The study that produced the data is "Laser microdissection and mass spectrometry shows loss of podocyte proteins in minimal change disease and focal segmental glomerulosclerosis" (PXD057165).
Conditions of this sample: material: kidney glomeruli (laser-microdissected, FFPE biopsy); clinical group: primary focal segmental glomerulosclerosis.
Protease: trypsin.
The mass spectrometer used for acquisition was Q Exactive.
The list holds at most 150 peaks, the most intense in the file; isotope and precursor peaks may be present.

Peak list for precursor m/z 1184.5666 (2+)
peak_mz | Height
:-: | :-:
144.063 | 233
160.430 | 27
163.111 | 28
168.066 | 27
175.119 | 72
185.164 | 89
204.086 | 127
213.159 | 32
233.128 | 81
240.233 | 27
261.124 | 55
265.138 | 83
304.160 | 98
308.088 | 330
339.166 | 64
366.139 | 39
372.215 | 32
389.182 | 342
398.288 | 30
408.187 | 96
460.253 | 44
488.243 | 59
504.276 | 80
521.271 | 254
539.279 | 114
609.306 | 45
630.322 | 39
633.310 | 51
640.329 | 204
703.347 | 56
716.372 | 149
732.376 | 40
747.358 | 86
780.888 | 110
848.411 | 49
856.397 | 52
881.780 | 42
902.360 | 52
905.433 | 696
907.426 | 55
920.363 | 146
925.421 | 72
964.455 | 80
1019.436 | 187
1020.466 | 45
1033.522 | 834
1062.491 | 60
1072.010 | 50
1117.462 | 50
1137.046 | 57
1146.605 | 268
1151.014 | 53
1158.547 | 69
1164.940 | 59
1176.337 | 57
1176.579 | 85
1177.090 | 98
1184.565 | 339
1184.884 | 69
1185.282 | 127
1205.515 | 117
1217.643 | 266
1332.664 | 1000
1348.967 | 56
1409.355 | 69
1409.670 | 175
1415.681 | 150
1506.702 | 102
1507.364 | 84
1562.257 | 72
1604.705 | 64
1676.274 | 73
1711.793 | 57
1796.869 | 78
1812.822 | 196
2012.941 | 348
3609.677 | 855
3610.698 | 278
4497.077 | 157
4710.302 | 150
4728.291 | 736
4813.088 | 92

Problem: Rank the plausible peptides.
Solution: QVQSLTC(triox)EVDALKGTNESLER - strong

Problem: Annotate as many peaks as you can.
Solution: y1 (175.119), y2 (304.160), y4 (504.276), y5 (633.310), y6 (747.358), y7 (848.411), y8 (905.433), y9 (1033.522), y10 (1146.605), y11 (1217.643), y12 (1332.664), y13++ (716.372), y14++ (780.888), y15 (1711.793), y15++ (856.397), y16 (1812.822), y18 (2012.941), y19-NH3++ (1062.491), b3-NH3 (339.166), b5-NH3 (539.279), b6-NH3 (640.329), b8-NH3 (920.363), b9-NH3 (1019.436), b11-NH3 (1205.515), precursor++ (1184.565)